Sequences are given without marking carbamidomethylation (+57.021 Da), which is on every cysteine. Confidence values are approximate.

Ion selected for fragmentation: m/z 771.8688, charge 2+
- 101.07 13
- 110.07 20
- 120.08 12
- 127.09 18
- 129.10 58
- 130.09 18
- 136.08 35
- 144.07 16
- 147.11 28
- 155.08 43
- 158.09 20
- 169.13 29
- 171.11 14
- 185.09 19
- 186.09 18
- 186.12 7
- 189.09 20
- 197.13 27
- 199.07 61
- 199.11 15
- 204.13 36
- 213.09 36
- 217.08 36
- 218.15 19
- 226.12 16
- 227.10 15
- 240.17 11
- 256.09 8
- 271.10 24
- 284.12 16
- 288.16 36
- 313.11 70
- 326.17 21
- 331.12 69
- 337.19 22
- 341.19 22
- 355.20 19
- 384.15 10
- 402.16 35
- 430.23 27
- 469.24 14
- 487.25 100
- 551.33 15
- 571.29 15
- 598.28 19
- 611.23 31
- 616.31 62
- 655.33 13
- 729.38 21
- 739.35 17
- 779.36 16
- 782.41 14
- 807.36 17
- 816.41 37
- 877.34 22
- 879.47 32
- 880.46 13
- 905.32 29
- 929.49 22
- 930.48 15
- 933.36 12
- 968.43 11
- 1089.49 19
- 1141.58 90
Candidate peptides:
1. DTNAPDLSLEGPEGK (confidence 0.99)
Modified residues: none
Molecular formula: C64H103N17O27
Theoretical neutral mass: 1541.7209 Da
Mass error: +1.4 ppm
Backbone bonds with an ion: 10 of 14
Taxon: Homo sapiens
Neutral mass: 1541.723 Da
Annotated peaks: 147.11 y1, 204.13 y2, 430.23 y4, 487.25 y5, 729.38 y7, 816.41 y8, 929.49 y9, 1141.58 y11, 571.29 y11^2+, 217.08 b2, 331.12 b3, 402.16 b4, 129.10 y1-18, 130.09 y1-17, 186.12 y2-18, 469.24 y5-18, 598.28 y6-18, 199.07 b2-18, 313.11 b3-18, 384.15 b4-18, 189.09 a2, 127.09 int GP-28, 155.08 int GP, 158.09 int NA-28, 185.09 int PD-28, 186.09 int NA, 199.11 int PE-28, 213.09 int PD, 227.10 int PE, 284.12 int APD, 326.17 int PDL, 655.33 int PDLSLE

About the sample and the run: Source species: Homo sapiens. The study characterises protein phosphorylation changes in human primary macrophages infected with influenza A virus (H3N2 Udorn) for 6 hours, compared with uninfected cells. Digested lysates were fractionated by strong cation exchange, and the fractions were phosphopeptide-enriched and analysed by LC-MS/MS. Experimental condition: material: primary macrophages; treatment: influenza A virus infection (H3N2 Udorn); time: 6 h; extract: phosphopeptide enrichment (iron affinity); method: Q Exactive positive DDA top10 HCD, 110 min gradient. Fragmentation: HCD.